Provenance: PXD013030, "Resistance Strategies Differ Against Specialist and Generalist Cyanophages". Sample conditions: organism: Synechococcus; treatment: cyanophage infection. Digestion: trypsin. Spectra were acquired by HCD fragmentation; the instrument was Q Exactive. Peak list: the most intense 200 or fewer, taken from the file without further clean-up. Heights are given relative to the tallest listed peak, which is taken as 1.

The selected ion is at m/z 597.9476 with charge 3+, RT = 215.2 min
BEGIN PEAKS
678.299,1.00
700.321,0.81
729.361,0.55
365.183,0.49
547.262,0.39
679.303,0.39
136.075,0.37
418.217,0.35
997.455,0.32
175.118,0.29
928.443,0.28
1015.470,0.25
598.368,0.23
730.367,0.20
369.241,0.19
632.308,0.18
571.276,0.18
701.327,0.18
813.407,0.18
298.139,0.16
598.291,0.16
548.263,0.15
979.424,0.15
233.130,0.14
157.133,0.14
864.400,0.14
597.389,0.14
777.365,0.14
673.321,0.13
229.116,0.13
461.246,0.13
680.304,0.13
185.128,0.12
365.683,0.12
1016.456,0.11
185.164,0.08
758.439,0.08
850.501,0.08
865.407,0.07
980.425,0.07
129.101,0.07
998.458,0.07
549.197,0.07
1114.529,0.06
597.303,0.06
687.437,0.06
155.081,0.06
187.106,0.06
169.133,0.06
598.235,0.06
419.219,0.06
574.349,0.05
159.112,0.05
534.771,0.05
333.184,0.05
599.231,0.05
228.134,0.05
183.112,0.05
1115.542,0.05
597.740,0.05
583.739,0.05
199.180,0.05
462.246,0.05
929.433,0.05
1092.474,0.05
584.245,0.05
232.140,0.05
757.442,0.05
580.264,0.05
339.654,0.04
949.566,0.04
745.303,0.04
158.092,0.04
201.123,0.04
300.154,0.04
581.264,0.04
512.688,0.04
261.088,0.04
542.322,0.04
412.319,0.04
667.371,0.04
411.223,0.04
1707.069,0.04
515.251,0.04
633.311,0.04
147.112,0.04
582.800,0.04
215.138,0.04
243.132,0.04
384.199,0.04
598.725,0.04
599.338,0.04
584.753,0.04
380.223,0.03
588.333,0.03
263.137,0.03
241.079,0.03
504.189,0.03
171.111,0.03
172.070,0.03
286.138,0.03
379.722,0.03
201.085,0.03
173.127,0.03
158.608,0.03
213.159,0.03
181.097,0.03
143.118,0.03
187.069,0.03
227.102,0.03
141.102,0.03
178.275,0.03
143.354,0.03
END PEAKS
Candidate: DRIDAELDSVMEGWR, confident
Modified residues: none
Chemical formula: C75H118N22O27S
Mass error: -2.7 ppm
Share of listed intensity explained: 50%
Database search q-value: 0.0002
Neutral mass: 1790.821 Da
Residues the ladder does not order: D1-A5, G13-W14
Assignments: 158.092 is y1-NH3 | 159.112 is internal-SV-CO | 175.118 is y1 | 187.069 is internal-DA | 187.106 is internal-SV | 201.085 is internal-AE | 201.123 is internal-ID-CO | 215.138 is internal-EL-CO | 229.116 is internal-ID | 243.132 is internal-EL | 261.088 is internal-ME | 300.154 is internal-IDA | 339.654 is y5(2+) | 418.217 is y3 | 419.219 is y3 isotope | 504.189 is internal-MEGW | 547.262 is y4 | 548.263 is y4 isotope | 571.276 is b5 | 678.299 is y5 | 679.303 is y5 isotope | 680.304 is y5 2nd isotope | 700.321 is b6 | 701.327 is b6 isotope | 777.365 is y6 | 813.407 is b7 | 864.400 is y7 | 865.407 is y7 isotope | 928.443 is b8 | 979.424 is y8 | 980.425 is y8 isotope | 997.455 is b9-H2O | 998.458 is b9-H2O isotope | 1015.470 is b9 | 1114.529 is b10 | 1115.542 is b10 isotope